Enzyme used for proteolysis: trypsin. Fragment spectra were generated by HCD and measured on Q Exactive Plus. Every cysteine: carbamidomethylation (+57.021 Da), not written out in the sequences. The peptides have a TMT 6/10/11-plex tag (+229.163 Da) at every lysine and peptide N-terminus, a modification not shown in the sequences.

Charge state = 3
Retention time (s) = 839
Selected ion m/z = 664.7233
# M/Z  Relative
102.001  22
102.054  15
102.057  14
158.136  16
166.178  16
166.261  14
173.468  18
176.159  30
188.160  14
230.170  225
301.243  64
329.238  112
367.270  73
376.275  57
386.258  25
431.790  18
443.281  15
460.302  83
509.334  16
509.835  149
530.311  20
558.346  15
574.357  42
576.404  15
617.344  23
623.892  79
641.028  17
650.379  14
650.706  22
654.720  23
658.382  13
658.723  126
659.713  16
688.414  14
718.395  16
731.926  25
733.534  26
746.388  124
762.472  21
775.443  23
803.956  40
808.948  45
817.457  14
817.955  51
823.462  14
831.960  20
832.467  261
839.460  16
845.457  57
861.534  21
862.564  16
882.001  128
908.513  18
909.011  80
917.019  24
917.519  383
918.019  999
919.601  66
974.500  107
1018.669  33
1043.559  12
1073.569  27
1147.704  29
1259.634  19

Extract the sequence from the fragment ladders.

The precursor at m/z 664.7233 with charge 3+ has a neutral mass of 1991.148 Da.

y series, read from the C-terminus, starting from water plus a proton (19.018):
y1 376.275: +357.257 = K(+229.16)
y2 733.534: +357.259 = K(+229.16)
y 919.601: +186.067 = a gap that could be W, or A + D, or E + G
y 1018.669: +99.068 = V
y 1147.704: +129.035 = E
Between the last y ion and the whole peptide (MH+): 844.45 = an open gap

b ladder, read from the N-terminal end, beginning with a proton (1.007):
b1 329.238: +328.231 = V with the terminal +229.16
b2 386.258: +57.020 = G
b3 443.281: +57.023 = G
b4 530.311: +87.030 = S
b5 617.344: +87.033 = S
b6 746.388: +129.044 = E
b7 845.457: +99.069 = V
b8 974.500: +129.043 = E
b9 1073.569: +99.069 = V
b 1259.634: +186.065 = a gap that could be W, or A + D, or E + G
From the final b ion to the whole peptide (MH+ minus water): 714.51 = a mass that would fit K(+229.16) + K(+229.16)

From these steps alone: VGGSSEVEV[186.065]KK.

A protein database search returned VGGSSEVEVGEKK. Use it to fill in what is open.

186.065 = GE (calculated 186.064)
The whole peptide comes to 1991.151 Da, against 1991.148 measured.

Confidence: 0.99
Assignments:
102.054	Imm-E
230.170	tag ion
301.243	a1
329.238	b1
367.270	y2++
376.275	y1
386.258	b2
431.790	y3++
443.281	b3
460.302	y4++
509.835	y5++
530.311	b4
574.357	y6++
617.344	b5
623.892	y7++
658.723	p-H2O+++
688.414	y8++
718.395	a6
731.926	y9++
733.534	y2
746.388	b6
775.443	y10++
803.956	y11++
808.948	b12++
817.457	a7
823.462	y12-H2O++
832.467	y12++
845.457	b7
919.601	y4
974.500	b8
1018.669	y5
1073.569	b9
1147.704	y6
1259.634	b11